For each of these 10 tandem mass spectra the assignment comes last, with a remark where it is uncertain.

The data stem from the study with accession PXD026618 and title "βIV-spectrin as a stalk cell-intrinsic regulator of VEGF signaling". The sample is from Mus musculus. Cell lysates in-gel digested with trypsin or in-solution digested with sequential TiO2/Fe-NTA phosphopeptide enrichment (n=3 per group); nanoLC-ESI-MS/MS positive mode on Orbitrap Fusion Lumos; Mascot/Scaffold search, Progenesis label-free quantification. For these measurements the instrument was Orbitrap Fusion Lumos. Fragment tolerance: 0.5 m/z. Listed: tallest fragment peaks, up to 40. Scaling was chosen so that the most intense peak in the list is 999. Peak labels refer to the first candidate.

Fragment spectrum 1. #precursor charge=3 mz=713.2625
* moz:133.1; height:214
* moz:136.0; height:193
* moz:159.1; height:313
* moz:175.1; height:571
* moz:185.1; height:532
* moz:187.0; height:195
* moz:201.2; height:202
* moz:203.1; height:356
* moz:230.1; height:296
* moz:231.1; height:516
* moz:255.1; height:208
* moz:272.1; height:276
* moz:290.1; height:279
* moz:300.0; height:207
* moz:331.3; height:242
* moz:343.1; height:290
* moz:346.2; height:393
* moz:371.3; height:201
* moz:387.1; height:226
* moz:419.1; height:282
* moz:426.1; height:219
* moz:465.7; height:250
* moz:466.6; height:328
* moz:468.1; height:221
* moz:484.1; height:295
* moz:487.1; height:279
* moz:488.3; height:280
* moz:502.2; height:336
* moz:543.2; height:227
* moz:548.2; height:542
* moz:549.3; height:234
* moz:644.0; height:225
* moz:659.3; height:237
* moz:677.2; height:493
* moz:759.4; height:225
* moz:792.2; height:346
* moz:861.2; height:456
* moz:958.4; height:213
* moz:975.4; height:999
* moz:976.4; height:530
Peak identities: 175.1 = y1+ +R, 290.1 = y2+ +D, 419.1 = y3+ +E, 548.2 = y4+ +E, 677.2 = y5+ +E, 792.2 = y6+ +D, 231.1 = b2+ +DD, 346.2 = b3+ +D, 272.1 = y2-H2O+, 861.2 = y7-H3PO4+, 975.4 = y8-H3PO4+, 488.3 = y8-H3PO4++, 203.1 = a2+, 549.3 = y4+ isotope, 976.4 = y8-H3PO4+ isotope
Shortlist:
1) DDDSSVADFLNS[+79.9663]DEEEDR 0.95

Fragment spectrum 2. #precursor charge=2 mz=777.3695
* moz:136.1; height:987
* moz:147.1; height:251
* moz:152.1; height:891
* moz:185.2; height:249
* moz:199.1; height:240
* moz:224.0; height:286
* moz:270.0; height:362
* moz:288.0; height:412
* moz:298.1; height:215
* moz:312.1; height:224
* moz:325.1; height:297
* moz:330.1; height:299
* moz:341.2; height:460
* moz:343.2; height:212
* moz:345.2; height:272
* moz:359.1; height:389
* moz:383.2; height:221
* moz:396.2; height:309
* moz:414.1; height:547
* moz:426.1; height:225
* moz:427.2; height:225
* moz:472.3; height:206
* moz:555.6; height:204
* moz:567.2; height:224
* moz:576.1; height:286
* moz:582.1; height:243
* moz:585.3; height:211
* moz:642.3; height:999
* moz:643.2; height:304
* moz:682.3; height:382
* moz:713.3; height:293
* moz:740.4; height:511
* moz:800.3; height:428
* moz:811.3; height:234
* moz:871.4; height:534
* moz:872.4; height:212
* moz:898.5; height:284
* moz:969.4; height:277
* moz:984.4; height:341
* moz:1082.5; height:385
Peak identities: 147.1 = y1+ +K, 345.2 = y3+ +PT, 643.2 = y5+ +MS[+79.9663], 740.4 = y6+ +P, 811.3 = y7+ +A, 898.5 = y8+ +S, 969.4 = y9+ +A, 1082.5 = y10+ +L, 288.0 = b3+ +ESA, 359.1 = b4+ +A, 472.3 = b5+ +L, 585.3 = b6+ +L, 414.1 = y4-H3PO4+, 642.3 = y6-H3PO4+, 713.3 = y7-H3PO4+, 800.3 = y8-H3PO4+, 871.4 = y9-H3PO4+, 984.4 = y10-H3PO4+, 199.1 = b2-H2O+, 270.0 = b3-H2O+, 341.2 = b4-H2O+, 567.2 = b6-H2O+, 872.4 = y9-H3PO4+ isotope
Shortlist:
1) ESAALLASAPMS[+79.9663]PTK 0.95

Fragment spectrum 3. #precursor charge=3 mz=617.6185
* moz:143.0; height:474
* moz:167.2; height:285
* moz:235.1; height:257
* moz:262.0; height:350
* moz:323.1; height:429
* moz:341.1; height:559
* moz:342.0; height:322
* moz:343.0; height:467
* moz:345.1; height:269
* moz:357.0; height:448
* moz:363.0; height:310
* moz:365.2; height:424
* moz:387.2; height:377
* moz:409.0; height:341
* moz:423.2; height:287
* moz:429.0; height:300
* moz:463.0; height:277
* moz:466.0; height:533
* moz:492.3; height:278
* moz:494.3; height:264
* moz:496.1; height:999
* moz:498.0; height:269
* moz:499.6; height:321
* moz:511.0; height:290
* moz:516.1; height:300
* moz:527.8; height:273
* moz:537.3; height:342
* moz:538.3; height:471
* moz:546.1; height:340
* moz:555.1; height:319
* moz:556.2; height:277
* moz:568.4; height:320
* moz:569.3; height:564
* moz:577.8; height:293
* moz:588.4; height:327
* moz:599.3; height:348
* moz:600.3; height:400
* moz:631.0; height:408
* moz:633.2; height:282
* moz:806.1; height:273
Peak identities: none made
Shortlist: no peptide assigned

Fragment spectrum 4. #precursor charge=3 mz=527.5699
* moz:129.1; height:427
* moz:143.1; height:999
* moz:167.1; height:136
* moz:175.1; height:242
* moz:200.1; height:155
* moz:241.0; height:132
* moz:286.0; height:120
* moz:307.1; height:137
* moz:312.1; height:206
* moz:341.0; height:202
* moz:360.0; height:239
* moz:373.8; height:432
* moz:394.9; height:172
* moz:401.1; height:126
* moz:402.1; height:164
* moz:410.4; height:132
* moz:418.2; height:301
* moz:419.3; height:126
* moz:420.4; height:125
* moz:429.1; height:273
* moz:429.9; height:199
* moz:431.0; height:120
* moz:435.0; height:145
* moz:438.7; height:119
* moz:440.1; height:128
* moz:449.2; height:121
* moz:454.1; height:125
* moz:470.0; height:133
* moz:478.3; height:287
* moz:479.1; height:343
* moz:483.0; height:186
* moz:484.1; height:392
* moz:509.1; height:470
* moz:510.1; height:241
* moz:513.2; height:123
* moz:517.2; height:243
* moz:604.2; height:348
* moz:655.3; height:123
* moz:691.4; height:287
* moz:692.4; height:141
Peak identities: 175.1 = y1+ +R, 418.2 = y3+ +QD, 517.2 = y4+ +V, 604.2 = y5+ +S, 691.4 = y6+ +S, 394.9 = y7++ +P, 478.3 = y8++ +S[+79.9663], 241.0 = b2-H2O+, 312.1 = b3-H2O+, 692.4 = y6+ isotope
Shortlist:
1) EEAKPAS[+79.9663]PSSVQDR 0.95

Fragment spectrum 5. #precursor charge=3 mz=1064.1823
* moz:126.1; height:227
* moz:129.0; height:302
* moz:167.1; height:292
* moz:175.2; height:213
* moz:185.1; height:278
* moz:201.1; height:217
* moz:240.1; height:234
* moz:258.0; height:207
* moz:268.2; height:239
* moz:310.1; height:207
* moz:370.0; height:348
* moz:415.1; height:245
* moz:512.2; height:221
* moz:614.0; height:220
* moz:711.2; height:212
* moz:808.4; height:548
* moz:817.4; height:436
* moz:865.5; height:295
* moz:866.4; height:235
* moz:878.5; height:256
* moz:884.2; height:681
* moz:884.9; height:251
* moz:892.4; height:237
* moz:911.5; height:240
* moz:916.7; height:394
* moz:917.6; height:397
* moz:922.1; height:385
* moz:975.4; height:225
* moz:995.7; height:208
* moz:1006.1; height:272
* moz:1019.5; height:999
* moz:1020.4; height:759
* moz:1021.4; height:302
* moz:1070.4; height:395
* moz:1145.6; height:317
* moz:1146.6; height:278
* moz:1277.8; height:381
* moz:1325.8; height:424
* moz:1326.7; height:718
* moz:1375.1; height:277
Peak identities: none made
Shortlist: no peptide assigned

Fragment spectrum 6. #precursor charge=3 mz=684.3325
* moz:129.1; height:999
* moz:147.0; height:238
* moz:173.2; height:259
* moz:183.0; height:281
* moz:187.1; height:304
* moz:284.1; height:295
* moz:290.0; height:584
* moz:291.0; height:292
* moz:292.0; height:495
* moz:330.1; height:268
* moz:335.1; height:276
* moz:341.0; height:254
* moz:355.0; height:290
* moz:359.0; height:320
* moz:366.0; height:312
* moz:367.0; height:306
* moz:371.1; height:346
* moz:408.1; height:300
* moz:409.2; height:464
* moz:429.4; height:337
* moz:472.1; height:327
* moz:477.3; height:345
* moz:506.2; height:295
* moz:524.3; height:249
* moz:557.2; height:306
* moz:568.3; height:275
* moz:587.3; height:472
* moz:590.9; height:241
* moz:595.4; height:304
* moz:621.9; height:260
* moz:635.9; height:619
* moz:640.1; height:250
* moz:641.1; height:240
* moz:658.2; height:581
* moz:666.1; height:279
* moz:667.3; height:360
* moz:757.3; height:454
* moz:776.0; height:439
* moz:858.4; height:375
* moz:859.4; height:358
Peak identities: 147.0 = y1+ +K, 284.1 = y2+ +H, 371.1 = y3+ +S, 472.1 = y4+ +T, 658.2 = y6+ +GE, 330.1 = y6++, 757.3 = y7+ +V, 858.4 = y8+ +T, 568.3 = b6+, 635.9 = b18+++, 129.1 = y1-H2O+
Shortlist:
1) GTKPPSPYAT[+79.9663]ITVGETSHK 0.45
2) GTKPPS[+79.9663]PYATITVGETSHK 0.20
3) GTKPPSPY[+79.9663]ATITVGETSHK 0.10
4) GTKPPSPYATIT[+79.9663]VGETSHK 0.05
5) something else 0.20
Same sequence; the site is what is uncertain.

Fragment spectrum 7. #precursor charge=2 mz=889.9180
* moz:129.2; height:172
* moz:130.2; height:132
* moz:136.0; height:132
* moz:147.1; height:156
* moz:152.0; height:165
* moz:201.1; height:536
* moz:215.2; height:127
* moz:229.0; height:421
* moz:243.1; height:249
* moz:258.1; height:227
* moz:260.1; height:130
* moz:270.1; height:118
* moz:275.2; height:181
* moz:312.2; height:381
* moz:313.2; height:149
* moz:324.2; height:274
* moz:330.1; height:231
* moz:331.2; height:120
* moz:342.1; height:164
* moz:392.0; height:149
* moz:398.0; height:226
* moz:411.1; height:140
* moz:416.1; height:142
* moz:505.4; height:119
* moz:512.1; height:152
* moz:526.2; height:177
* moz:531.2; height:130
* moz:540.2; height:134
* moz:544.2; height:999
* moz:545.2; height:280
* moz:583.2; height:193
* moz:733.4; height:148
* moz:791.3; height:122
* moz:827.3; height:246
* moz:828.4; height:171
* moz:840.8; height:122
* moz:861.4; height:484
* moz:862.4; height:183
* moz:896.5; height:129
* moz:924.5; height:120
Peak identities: none made
Shortlist: none found

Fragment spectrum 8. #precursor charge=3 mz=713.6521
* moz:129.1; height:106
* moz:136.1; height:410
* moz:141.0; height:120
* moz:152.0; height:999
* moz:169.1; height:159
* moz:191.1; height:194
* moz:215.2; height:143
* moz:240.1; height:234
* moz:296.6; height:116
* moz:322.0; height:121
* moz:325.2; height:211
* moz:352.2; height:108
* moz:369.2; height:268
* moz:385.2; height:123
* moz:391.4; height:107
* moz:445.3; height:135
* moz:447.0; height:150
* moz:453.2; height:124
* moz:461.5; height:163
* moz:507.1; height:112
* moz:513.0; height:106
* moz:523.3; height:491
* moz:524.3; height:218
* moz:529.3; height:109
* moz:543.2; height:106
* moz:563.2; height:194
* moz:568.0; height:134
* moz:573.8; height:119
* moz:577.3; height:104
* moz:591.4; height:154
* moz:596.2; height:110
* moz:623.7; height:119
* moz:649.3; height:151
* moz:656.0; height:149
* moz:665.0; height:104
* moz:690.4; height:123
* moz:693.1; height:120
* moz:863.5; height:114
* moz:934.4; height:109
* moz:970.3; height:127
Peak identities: none made
Shortlist: unidentified

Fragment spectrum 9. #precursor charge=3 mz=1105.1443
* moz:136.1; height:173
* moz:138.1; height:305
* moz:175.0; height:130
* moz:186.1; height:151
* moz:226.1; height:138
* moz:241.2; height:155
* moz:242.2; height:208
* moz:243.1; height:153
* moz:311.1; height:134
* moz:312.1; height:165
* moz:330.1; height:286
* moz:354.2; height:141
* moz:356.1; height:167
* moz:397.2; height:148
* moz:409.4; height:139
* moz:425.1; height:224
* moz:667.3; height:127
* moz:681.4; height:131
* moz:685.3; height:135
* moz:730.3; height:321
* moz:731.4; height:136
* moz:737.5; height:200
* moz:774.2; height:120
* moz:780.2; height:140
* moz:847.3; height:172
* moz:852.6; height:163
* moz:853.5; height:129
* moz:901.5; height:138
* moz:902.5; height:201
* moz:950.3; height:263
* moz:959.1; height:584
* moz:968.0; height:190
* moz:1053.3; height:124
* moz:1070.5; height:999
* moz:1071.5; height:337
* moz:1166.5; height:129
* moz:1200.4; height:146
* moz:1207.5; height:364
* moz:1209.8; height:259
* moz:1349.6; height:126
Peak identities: none made
Shortlist: no reliable match

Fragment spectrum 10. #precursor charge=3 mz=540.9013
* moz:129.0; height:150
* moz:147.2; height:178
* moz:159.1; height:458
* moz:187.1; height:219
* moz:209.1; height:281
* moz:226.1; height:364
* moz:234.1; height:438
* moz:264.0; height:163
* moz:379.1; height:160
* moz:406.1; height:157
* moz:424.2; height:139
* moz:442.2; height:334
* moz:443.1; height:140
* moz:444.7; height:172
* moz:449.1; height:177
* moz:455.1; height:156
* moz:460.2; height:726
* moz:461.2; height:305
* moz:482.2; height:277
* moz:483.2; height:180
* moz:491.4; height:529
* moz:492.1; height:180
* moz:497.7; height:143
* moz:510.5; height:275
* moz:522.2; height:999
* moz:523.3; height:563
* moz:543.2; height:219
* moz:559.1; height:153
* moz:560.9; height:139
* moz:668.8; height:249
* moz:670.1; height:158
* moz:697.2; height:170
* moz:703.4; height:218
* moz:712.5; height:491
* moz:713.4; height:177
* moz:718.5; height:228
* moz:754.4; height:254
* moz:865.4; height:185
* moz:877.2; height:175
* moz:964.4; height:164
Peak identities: 147.2 = y1+ +K, 234.1 = y2+ +S, 460.2 = y4+ +PE, 559.1 = y10++, 187.1 = b2+ +VS, 129.0 = y1-H2O+, 543.2 = y5-H3PO4+, 754.4 = y8-H3PO4+, 510.5 = y10-H3PO4++, 560.9 = y11-H3PO4++, 668.8 = y13-H3PO4++, 712.5 = y14-H3PO4++, 159.1 = a2+, 442.2 = y4-H2O+ or y9-H3PO4++, 461.2 = y4+ isotope
Shortlist:
1) VSSETHQGPGT[+79.9663]PESK 0.98